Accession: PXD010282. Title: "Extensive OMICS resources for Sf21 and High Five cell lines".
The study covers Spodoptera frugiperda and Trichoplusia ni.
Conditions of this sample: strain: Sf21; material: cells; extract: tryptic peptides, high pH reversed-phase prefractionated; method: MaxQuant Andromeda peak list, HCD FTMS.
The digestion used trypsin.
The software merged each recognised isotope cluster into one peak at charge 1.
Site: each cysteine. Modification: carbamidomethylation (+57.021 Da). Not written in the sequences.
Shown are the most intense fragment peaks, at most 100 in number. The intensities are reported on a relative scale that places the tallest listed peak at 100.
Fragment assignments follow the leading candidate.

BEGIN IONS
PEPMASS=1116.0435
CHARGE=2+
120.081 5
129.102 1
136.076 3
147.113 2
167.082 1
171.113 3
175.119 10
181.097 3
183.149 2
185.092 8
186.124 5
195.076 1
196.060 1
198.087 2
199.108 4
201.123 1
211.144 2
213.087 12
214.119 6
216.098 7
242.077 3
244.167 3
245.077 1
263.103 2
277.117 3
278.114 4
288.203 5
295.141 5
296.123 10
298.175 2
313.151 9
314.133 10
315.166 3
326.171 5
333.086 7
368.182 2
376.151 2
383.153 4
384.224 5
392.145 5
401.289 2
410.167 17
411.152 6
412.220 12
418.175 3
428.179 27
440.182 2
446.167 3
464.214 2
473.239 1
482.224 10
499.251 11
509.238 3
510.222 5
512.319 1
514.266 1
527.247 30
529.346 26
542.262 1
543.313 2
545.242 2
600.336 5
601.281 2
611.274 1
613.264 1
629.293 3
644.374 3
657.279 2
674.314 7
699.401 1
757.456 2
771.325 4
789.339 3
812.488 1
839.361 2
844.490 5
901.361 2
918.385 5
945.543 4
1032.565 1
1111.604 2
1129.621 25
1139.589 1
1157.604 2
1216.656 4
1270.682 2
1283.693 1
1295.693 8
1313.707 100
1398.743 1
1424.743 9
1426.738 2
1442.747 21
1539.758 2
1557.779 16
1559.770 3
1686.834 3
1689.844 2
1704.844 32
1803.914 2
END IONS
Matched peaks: {"175.119": "y1", "288.203": "y2", "401.289": "y3", "529.346": "y4", "644.374": "y5", "757.456": "y6", "844.490": "y7", "945.543": "y8", "1032.565": "y9", "1129.621": "y10", "1216.656": "y11", "1313.707": "y12", "1442.747": "y13", "1557.779": "y14", "1704.844": "y15", "1803.914": "y16", "213.087": "b2", "314.133": "b3", "428.179": "b4", "527.247": "b5", "674.314": "b6", "789.339": "b7", "918.385": "b8", "512.319": "y4-NH3", "1111.604": "y10-H2O", "1295.693": "y12-H2O", "1424.743": "y13-H2O", "1539.758": "y14-H2O", "1686.834": "y15-H2O", "195.076": "b2-H2O", "296.123": "b3-H2O", "410.167": "b4-H2O", "411.152": "b4-NH3", "509.238": "b5-H2O", "510.222": "b5-NH3", "771.325": "b7-H2O", "901.361": "b8-NH3", "185.092": "a2", "499.251": "a5", "171.113": "PT-CO internal", "181.097": "PT-H2O internal", "186.124": "NV-CO internal", "198.087": "TN-H2O internal", "199.108": "PT internal", "201.123": "SL internal", "214.119": "NV internal", "216.098": "TN internal", "245.077": "DE internal", "263.103": "FD internal", "295.141": "PTN-H2O internal", "313.151": "PTN internal", "315.166": "TNV internal", "392.145": "FDE internal", "412.220": "PTNV internal", "601.281": "PSTSLD internal", "120.081": "immonium F"}
Proposed sequence: DPTNVFDEPSPSTSLDQILR
P(correct): 99%
Chemical formula: C96H151N25O36
Calculated mass: 2230.0754 Da
Error: -1.3 ppm
Intensity explained: 82%
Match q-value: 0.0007
Neutral mass: 2230.072 Da
Residues the ladder does not order: D1-P2